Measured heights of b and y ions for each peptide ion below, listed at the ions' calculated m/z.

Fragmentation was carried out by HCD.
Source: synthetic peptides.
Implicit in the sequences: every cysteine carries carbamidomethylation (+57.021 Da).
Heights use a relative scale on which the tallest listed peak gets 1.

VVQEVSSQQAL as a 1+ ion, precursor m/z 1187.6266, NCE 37
132.102 [0.09] y1
199.144 [0.35] b2
203.139 [0.05] y2
327.203 [0.75] b3
456.245 [1.00] b4
555.314 [0.12] b5

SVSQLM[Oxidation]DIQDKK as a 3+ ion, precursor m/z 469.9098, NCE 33
138.108 [0.03] y2++
147.113 [0.43] y1
187.108 [0.87] b2
274.140 [0.04] b3
275.208 [0.76] y2
316.192 [0.07] y5++
390.235 [0.28] y3
402.198 [0.03] b4
447.223 [0.12] y7++
503.766 [0.46] y8++
515.282 [0.04] b5
518.293 [0.36] y4
567.795 [0.06] y9++
611.311 [1.00] y10++
631.377 [0.32] y5
746.404 [0.55] y6
893.440 [0.45] y7
1006.524 [0.49] y8

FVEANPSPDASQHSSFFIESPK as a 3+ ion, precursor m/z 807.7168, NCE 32
147.113 [0.14] y1
244.166 [0.51] y2
247.144 [0.77] b2
331.198 [0.34] y3
376.187 [0.37] b3
447.224 [0.13] b4
460.240 [0.18] y4
561.267 [0.07] b5
573.324 [0.10] y5
697.341 [0.06] y12++
720.393 [0.10] y6
732.859 [0.16] y13++
790.373 [0.07] y14++
838.899 [0.90] y15++
867.461 [0.07] y7
882.415 [0.31] y16++
930.942 [1.00] y17++
954.493 [0.11] y8
957.431 [0.04] b9
987.963 [0.12] y18++
1023.482 [0.09] y19++
1041.525 [0.24] y9
1088.003 [0.08] y20++
1178.584 [0.24] y10
1306.643 [0.06] y11
1393.675 [0.08] y12
1464.712 [0.06] y13
1676.792 [0.11] y15
1763.823 [0.03] y16

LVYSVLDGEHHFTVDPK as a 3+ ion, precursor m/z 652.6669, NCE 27
147.113 [0.05] y1
213.160 [0.32] b2
244.166 [0.92] y2
359.193 [0.02] y3
376.223 [0.04] b3
463.255 [0.02] b4
583.783 [0.08] y10++
641.297 [0.05] y11++
697.839 [0.21] y12++
706.377 [0.04] y6
747.373 [0.15] y13++
749.870 [0.01] b13++
790.889 [0.33] y14++
856.918 [0.34] b15++
872.420 [1.00] y15++
921.955 [0.08] y16++
980.495 [0.02] y8
1166.559 [0.02] y10
1281.586 [0.01] y11
1394.670 [0.01] y12

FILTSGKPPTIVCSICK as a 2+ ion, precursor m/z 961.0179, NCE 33
147.113 [0.02] y1
261.160 [0.36] b2
307.143 [0.23] y2
374.244 [0.11] b3
420.228 [0.02] y3
475.292 [0.08] b4
507.260 [0.05] y4
562.324 [0.02] b5
587.802 [0.11] y10++
619.345 [0.02] b6
667.290 [0.14] y5
723.876 [0.02] y13++
747.440 [0.05] b7
766.359 [0.09] y6
774.400 [0.03] y14++
830.942 [0.05] y15++
844.493 [0.03] b8
879.443 [0.03] y7
980.490 [0.01] y8
1042.593 [0.01] b10
1077.543 [0.08] y9
1155.677 [0.01] b11
1174.596 [1.00] y10
1254.746 [0.01] b12
1302.691 [0.02] y11
1359.712 [0.08] y12
1446.744 [0.06] y13
1547.792 [0.05] y14
1660.876 [0.01] y15

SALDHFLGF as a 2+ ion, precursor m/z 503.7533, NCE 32
159.076 [0.11] b2
166.086 [1.00] y1
223.108 [0.21] y2
421.214 [0.02] b8++
524.246 [0.07] b5
620.319 [0.03] y5
671.315 [0.16] b6
735.346 [0.03] y6
784.399 [0.08] b7
841.420 [0.18] b8
848.430 [0.08] y7
919.467 [0.02] y8

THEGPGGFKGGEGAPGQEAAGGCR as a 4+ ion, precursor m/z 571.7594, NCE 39
175.119 [0.22] y1
225.100 [0.04] y4++
239.114 [0.64] b2
368.156 [0.37] b3
392.171 [0.12] y3
392.175 [0.12] b8++
425.178 [0.10] b4
449.193 [1.00] y4
501.725 [0.06] y10++
520.230 [0.95] y5
522.231 [0.06] b5
588.269 [0.09] y19+++
591.267 [0.76] y6
606.276 [0.16] b13++
636.274 [0.10] b7
641.794 [0.43] b14++
718.831 [0.05] b16++
720.309 [0.41] y7
782.861 [0.08] b17++
783.342 [0.23] b8
848.368 [0.06] y8
905.389 [0.11] y9
911.437 [0.05] b9
1282.581 [0.11] b14

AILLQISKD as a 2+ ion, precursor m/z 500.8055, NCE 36
134.045 [0.03] y1
185.128 [1.00] b2
262.140 [0.38] y2
295.661 [0.01] y5++
298.213 [0.39] b3
349.172 [0.64] y3
352.203 [0.01] y6++
408.745 [0.01] y7++
411.297 [0.05] b4
462.256 [0.45] y4
539.355 [0.02] b5
590.314 [0.30] y5
652.439 [0.01] b6
703.398 [0.41] y6
816.483 [0.40] y7
929.567 [0.01] y8